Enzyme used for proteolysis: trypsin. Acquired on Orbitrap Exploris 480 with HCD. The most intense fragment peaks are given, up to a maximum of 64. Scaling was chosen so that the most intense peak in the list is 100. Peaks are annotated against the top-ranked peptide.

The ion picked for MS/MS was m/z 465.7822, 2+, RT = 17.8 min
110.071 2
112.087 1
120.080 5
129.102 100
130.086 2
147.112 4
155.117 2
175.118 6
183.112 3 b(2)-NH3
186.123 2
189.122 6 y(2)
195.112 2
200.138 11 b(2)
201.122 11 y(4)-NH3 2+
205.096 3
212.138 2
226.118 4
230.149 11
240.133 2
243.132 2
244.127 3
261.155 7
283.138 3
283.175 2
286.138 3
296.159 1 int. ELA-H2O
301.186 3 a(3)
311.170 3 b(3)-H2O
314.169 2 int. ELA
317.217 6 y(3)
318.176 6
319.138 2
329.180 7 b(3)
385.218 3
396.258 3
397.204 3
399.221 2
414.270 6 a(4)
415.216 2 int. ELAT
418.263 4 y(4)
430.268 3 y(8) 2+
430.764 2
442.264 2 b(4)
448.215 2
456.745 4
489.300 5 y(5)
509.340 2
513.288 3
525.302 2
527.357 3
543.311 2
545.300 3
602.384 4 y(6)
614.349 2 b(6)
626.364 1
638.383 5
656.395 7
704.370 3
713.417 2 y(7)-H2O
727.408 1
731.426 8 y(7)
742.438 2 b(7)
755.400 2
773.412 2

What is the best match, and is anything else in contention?
AKELATKLG (prob. 99%)

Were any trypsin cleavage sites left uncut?
The number of missed sites is 2: after K2 and K7.

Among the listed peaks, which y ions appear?
y2, y3, y4, y5, y6, y7 and y8.

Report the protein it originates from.
Large ribosomal subunit protein eL8 (RPL7A, P62424), residues 258 to 266.